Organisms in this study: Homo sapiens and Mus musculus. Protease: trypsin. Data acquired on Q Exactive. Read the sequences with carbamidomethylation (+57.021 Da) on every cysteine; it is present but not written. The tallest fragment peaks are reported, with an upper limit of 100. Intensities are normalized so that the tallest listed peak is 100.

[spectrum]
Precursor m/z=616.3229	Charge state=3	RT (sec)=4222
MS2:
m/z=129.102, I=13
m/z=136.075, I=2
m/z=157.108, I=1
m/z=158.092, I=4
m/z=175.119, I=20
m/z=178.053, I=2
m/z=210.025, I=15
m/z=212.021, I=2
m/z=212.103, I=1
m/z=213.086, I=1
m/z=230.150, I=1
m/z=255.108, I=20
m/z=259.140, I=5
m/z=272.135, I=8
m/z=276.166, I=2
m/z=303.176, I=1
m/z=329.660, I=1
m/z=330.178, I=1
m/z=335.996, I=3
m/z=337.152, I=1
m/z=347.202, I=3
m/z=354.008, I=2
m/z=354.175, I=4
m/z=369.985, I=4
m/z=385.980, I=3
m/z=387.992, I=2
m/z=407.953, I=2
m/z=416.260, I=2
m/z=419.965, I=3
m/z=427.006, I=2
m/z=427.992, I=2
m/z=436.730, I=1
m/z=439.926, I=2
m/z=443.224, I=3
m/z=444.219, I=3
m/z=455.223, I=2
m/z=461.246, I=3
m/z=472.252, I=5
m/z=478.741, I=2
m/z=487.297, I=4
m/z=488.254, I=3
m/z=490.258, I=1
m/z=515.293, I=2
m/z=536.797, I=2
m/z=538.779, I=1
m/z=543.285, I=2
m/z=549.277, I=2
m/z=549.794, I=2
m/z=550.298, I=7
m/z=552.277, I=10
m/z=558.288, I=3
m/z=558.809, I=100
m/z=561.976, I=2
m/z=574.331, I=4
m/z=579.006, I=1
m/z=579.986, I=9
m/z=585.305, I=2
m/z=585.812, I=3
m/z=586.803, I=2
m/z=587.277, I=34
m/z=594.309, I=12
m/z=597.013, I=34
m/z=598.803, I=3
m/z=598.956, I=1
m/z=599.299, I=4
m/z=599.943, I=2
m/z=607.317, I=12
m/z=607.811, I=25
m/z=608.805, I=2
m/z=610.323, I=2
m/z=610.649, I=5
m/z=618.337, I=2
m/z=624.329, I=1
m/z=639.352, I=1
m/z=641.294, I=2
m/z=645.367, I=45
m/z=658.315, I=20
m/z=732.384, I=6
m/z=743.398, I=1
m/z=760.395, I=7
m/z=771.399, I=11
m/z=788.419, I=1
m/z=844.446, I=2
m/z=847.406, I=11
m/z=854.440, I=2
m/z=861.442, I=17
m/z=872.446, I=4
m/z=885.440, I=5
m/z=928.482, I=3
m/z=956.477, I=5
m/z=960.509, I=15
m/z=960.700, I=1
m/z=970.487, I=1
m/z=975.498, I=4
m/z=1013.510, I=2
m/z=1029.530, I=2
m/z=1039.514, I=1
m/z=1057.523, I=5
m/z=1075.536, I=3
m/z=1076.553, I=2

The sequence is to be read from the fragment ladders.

The precursor m/z of 616.3229 at charge 3+ translates to a neutral mass of 1845.947 Da.

The y ladder begins at 19.018 (water plus a proton) and is read from the C-terminus:
y1 175.119: +156.101 = R
y2 303.176: +128.057 = Q
y3 416.260: +113.084 = L/I
y4 487.297: +71.037 = A
y5 618.337: +131.040 = M
y6 732.384: +114.047 = N
y7 847.406: +115.022 = D
y8 975.498: +128.092 = K
y9 1076.553: +101.055 = T
Subtracting the last y ion from MH+: 770.40 = an unread stretch

For the b series, read from the N-terminus and start from a proton (1.007):
b 444.219: +443.212 = an unread stretch
b 543.285: +99.066 = V
b 658.315: +115.030 = D
b 771.399: +113.084 = L/I
b 872.446: +101.047 = T

From these steps alone: {443.212}VDLTKDNMALQR. Read L as L or I.

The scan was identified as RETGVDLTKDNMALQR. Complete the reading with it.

- RETG: calculated 443.213, observed 443.212
The peptide's calculated mass is 1845.937 Da.

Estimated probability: 90%
Peak labels: 157.108: y1-H2O; 158.092: y1-NH3; 175.119: y1; 303.176: y2; 329.660: b6(2+); 416.260: y3; 436.730: b8(2+); 444.219: b4; 487.297: y4; 488.254: y8(2+); 515.293: a5; 538.779: y9(2+); 543.285: b5; 549.277: b10-H2O(2+); 558.288: b10(2+); 586.803: y10-NH3(2+); 610.649: precursor-NH3(3+); 618.337: y5; 641.294: b6-NH3; 658.315: b6; 732.384: y6; 743.398: a7; 771.399: b7; 844.446: a8; 847.406: y7; 854.440: b8-H2O; 872.446: b8; 975.498: y8; 1076.553: y9